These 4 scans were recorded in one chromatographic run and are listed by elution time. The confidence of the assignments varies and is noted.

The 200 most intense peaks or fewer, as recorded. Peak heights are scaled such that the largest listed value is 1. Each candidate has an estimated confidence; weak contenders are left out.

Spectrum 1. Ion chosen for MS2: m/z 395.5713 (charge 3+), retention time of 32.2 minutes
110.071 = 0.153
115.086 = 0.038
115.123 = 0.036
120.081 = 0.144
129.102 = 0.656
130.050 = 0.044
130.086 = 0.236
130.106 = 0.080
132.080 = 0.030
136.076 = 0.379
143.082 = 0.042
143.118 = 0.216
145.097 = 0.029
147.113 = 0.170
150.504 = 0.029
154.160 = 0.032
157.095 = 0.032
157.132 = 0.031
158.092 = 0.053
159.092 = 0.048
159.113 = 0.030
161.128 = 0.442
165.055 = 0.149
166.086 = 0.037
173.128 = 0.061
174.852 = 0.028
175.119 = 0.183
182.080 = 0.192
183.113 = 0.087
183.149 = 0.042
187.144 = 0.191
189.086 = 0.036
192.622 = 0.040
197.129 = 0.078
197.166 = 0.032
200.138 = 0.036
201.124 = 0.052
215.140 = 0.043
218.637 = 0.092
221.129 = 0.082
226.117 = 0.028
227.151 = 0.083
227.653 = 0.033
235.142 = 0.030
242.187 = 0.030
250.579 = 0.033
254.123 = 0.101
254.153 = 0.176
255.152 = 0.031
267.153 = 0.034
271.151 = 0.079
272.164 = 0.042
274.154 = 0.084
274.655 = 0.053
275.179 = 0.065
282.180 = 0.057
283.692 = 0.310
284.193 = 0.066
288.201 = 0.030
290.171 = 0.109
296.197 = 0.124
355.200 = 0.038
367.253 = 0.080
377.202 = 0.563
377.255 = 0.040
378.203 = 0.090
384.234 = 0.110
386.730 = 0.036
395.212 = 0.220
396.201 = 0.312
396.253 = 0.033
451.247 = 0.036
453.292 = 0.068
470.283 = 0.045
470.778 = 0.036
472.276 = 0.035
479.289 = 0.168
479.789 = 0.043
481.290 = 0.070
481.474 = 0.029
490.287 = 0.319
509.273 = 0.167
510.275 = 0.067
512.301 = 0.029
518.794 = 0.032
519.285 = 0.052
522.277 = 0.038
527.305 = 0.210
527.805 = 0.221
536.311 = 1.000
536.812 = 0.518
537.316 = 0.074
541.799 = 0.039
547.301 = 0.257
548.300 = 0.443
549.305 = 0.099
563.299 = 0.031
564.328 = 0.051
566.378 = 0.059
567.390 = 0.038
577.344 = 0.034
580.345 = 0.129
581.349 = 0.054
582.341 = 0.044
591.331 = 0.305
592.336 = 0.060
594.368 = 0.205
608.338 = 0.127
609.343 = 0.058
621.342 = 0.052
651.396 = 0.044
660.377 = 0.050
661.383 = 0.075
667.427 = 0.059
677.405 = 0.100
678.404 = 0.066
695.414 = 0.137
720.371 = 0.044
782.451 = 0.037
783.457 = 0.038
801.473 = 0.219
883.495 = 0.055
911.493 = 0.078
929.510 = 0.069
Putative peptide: LNRPLTLSE[+14.0157]K
Match probability: 90%
Taxon: Homo sapiens
Measured neutral mass: 1183.692 Da
Fragment ions: 129.102 y1-H2O; 130.086 y1-NH3; 130.106 y1-H2O isotope; 147.113 y1; 192.622 b3++; 200.138 a2; 272.164 y2-H2O; 290.171 y2; 377.202 y3; 378.203 y3 isotope; 384.234 b3; 453.292 a4; 470.283 y8-H2O++; 470.778 y8-NH3++; 472.276 y4-H2O; 479.289 y8++; 479.789 y8++ isotope; 481.290 b4; 490.287 y4; 527.305 y9-H2O++; 527.805 y9-NH3++; 536.311 y9++; 536.812 y9++ isotope; 537.316 y9++ 2nd isotope; 566.378 a5; 577.344 b5-NH3; 591.331 y5; 592.336 y5 isotope; 594.368 b5; 667.427 a6; 677.405 b6-H2O; 678.404 b6-H2O isotope; 695.414 b6; 783.457 y7-H2O; 801.473 y7

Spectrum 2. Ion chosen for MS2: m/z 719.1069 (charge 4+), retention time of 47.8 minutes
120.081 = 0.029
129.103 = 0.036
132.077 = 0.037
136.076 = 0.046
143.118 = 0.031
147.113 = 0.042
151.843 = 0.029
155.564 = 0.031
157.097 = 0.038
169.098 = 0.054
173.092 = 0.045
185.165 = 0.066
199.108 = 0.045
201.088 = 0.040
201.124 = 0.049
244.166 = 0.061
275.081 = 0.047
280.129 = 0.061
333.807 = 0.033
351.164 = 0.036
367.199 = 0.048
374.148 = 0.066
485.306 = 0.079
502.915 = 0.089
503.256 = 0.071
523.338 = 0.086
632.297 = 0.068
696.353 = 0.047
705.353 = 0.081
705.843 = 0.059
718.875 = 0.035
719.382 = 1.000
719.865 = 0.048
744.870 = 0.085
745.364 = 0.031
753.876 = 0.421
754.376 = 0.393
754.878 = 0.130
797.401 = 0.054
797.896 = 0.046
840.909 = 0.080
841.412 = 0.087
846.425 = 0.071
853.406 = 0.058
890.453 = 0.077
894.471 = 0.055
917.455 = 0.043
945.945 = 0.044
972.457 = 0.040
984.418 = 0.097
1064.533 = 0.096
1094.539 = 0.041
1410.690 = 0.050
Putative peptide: EAPAPTPTSLEVSSPPDTTEEVDHK[+14.0157]PK
Match probability: 35%
Measured neutral mass: 2872.398 Da
Fragment ions: 129.103 y1-H2O; 147.113 y1; 169.098 int. AP; 173.092 a2; 199.108 int. PT; 201.088 b2; 201.124 int. SL; 244.166 y2; 280.129 b3-H2O; 351.164 b4-H2O; 367.199 int. PAPT; 502.915 y13+++; 523.338 y4; 696.353 y12-H2O++; 705.353 y12++; 744.870 y13-H2O++; 753.876 y13++; 754.376 y13++ isotope; 754.878 y13++ 2nd isotope; 797.401 y14++; 797.896 y14++ isotope; 840.909 y15++; 841.412 y15++ isotope; 890.453 y16++; 1094.539 b11

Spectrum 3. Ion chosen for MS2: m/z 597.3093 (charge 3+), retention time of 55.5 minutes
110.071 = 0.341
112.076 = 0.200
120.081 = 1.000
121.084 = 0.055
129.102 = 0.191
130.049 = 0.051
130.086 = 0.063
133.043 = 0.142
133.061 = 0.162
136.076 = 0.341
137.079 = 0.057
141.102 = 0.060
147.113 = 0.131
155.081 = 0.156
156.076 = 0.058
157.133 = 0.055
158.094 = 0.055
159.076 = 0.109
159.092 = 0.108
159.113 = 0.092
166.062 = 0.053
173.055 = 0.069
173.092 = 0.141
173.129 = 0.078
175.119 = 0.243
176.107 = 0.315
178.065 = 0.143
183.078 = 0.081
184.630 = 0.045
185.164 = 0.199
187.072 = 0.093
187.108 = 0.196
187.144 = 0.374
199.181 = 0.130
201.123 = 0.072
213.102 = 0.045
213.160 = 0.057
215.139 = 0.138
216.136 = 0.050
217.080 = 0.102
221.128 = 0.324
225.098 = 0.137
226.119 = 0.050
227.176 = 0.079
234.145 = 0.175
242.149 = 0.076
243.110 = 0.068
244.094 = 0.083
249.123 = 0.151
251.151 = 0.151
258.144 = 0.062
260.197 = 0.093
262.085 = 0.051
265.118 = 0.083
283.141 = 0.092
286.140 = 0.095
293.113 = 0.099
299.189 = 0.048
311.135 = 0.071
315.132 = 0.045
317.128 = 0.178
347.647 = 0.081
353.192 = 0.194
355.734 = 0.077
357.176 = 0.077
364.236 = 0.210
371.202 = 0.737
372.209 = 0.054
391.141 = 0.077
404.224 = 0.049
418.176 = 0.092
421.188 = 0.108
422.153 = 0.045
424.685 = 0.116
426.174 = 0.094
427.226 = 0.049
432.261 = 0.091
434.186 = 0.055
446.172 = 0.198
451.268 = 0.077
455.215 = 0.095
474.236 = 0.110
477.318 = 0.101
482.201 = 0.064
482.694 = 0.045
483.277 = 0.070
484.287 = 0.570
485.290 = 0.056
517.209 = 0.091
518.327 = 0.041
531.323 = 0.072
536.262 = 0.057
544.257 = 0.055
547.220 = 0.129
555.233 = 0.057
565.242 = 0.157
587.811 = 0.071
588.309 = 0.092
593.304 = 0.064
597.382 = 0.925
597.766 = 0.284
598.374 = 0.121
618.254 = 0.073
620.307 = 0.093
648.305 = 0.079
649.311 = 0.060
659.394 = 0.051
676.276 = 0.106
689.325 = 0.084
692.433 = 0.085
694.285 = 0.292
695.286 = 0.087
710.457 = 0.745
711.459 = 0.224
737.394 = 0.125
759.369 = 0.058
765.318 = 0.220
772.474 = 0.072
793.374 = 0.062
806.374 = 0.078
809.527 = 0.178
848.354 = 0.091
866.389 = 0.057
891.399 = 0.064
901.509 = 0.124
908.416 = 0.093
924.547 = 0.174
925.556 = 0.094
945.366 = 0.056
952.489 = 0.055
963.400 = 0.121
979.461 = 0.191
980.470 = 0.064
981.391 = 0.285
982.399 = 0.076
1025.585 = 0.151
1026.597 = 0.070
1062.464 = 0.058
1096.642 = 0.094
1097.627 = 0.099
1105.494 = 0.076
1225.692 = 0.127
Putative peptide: [+27.9949]-FTC[+57.0215]KEATDVIIIHSK
Match probability: 55%
Also possible: FTC[+57.0215]K[+27.9949]EATDVIIIHSK (25%)
Measured neutral mass: 1788.906 Da
Fragment ions (top candidate): 110.071 immonium H; 120.081 immonium F; 121.084 immonium F isotope; 129.102 y1-H2O; 130.086 y1-NH3; 133.043 immonium C(cam); 147.113 y1; 155.081 int. AT-H2O; 173.092 int. AT; 185.164 int. VI-CO; 199.181 int. II-CO; 213.160 int. VI; 216.136 y2-H2O; 217.080 int. TD; 225.098 int. HS; 227.176 int. II; 234.145 y2; 249.123 a2; 251.151 int. IH; 258.144 int. KE; 262.085 int. TC[+57.0215]; 299.189 y5++; 347.647 b5++; 353.192 y3-H2O; 355.734 y6++; 364.236 int. IIH; 371.202 y3; 372.209 y3 isotope; 418.176 int. C[+57.0215]KE; 424.685 b7-H2O++; 451.268 int. IIHS; 477.318 int. IIIH; 482.201 b8-H2O++; 482.694 b8-NH3++; 484.287 y4; 485.290 y4 isotope; 565.242 b4; 676.276 b5-H2O; 692.433 y6-H2O; 694.285 b5; 695.286 b5 isotope; 710.457 y6; 711.459 y6 isotope; 765.318 b6; 809.527 y7; 848.354 b7-H2O; 924.547 y8; 925.556 y8 isotope; 963.400 b8-H2O; 981.391 b8; 982.399 b8 isotope; 1025.585 y9; 1026.597 y9 isotope; 1062.464 b9-H2O; 1096.642 y10; 1225.692 y11

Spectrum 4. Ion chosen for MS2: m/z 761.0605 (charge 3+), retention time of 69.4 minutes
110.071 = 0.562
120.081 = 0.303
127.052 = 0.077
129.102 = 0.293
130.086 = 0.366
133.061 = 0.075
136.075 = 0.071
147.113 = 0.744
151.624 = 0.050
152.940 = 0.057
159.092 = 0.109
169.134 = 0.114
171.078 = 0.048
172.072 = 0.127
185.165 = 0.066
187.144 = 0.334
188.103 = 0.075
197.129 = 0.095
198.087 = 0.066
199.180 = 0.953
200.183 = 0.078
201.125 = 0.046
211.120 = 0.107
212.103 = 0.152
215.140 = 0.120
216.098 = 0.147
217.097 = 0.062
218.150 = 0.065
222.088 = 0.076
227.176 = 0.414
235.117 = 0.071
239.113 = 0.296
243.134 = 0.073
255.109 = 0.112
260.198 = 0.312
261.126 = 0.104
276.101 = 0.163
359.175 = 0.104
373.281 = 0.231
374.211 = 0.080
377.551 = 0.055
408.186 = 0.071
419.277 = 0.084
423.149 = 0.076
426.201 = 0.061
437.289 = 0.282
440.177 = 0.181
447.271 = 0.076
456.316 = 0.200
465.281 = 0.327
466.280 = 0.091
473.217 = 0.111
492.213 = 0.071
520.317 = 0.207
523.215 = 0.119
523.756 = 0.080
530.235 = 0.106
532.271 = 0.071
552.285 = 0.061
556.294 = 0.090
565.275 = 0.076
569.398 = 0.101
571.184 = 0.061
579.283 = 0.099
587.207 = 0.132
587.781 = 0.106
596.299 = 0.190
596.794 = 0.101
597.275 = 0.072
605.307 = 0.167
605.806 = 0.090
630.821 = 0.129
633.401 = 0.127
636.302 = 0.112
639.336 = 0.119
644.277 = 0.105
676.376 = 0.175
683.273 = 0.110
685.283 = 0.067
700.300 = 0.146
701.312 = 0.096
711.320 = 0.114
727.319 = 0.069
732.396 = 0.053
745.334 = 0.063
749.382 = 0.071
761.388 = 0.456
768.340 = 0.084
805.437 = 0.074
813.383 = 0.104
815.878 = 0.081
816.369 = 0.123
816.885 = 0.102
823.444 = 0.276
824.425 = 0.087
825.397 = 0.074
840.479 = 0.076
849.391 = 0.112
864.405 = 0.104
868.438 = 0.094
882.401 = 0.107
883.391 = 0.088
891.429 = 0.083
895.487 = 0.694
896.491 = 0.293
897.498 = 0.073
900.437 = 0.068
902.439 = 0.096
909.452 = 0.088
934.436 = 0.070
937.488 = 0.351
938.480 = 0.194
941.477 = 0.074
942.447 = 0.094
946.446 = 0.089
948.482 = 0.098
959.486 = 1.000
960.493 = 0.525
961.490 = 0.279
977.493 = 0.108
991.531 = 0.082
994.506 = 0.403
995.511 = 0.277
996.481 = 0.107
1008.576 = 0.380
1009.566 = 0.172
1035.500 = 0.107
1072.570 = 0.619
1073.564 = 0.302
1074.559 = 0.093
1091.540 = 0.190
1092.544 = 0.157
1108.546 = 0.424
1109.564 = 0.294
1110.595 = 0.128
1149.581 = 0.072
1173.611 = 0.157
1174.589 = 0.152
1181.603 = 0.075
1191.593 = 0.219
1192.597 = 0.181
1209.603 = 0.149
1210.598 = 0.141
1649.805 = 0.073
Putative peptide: IITHPNFNGNTLD[-18.0106]NDIM[+15.9949]LIK
Match probability: 45%
Also possible: IITHPNFNGNTLDND[-18.0106]IM[+15.9949]LIK (45%)
Taxon: Sus scrofa
Measured neutral mass: 2280.160 Da
Fragment ions (top candidate): 110.071 immonium H; 120.081 immonium F; 129.102 y1-H2O; 130.086 y1-NH3; 147.113 y1; 172.072 int. NG; 187.144 y3++; 188.103 int. NT-CO; 197.129 int. IT-H2O; 198.087 int. NT-H2O; 199.180 a2; 200.183 a2 isotope; 211.120 int. TH-CO; 212.103 int. PN; 215.140 int. IT; 216.098 int. NT; 227.176 b2; 235.117 int. HP; 239.113 int. TH; 260.198 y2; 261.126 int. IM[+15.9949]; 373.281 y3; 374.211 int. IM[+15.9949]L; 426.201 int. NTLD[-18.0106]; 437.289 a4; 440.177 int. LD[-18.0106]ND; 447.271 b4-H2O; 456.316 y4-CH4SO; 465.281 b4; 473.217 int. PNFN; 520.317 y4; 530.235 int. PNFNG; 569.398 y5-CH4SO; 596.299 b11-H2O++; 605.307 b11++; 605.806 b11++ isotope; 633.401 y5; 644.277 int. PNFNGN; 676.376 b6; 805.437 b7-H2O; 815.878 b15-H2O++; 816.369 b15-NH3++; 823.444 b7; 895.487 y8-CH4SO; 896.491 y8-CH4SO isotope; 897.498 y8-CH4SO 2nd isotope; 900.437 y16-NH3++; 937.488 b8; 941.477 y8-H2O; 942.447 y8-NH3; 946.446 b17-NH3++; 959.486 y8; 960.493 y8 isotope; 961.490 y8 2nd isotope; 994.506 b9; 995.511 b9 isotope; 1008.576 y9-CH4SO; 1072.570 y9; 1073.564 y9 isotope; 1074.559 y9 2nd isotope; 1108.546 b10; 1173.611 y10; 1181.603 a11; 1191.593 b11-H2O; 1192.597 b11-H2O isotope; 1209.603 b11; 1210.598 b11 isotope

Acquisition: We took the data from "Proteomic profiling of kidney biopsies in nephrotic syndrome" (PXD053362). The sample originates from Homo sapiens. The digesting enzyme was trypsin. Spectra were acquired by HCD fragmentation; the instrument was Orbitrap Exploris 480.